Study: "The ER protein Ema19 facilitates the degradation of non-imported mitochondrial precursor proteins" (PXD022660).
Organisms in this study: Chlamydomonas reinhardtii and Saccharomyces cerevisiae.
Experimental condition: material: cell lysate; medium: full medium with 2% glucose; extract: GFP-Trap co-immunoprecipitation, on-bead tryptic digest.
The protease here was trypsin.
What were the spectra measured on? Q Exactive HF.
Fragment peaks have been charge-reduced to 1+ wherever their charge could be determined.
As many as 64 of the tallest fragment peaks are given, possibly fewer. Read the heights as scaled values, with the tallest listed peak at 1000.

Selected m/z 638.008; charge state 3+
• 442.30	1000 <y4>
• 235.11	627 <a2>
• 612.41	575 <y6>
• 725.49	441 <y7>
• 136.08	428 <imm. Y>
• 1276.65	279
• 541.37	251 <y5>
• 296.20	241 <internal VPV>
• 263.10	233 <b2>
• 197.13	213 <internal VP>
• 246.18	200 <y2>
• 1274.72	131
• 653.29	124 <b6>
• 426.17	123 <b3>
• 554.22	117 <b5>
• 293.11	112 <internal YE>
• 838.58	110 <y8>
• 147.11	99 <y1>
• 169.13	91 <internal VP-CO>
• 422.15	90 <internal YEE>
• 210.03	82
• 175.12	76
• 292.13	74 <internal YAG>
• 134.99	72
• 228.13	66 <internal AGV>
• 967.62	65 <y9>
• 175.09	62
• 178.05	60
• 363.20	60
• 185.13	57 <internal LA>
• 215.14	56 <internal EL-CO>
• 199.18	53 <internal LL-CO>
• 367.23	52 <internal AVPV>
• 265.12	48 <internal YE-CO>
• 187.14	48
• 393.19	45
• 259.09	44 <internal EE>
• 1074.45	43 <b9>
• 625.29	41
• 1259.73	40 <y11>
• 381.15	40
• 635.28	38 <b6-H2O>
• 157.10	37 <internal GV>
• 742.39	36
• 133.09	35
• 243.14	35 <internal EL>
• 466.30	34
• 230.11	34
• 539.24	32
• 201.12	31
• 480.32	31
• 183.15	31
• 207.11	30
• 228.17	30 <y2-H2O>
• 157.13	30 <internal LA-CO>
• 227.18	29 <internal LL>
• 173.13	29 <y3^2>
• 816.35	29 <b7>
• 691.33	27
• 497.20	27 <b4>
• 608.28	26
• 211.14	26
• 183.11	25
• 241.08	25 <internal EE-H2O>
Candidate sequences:
  DFYAGVYEELLAVPVVK (99%)
Share of listed intensity explained: 81%; Bond coverage: 15 of 16; Species: Saccharomyces cerevisiae; Precursor neutral mass: 1911.002 Da; Order not shown by the fragments: D1-F2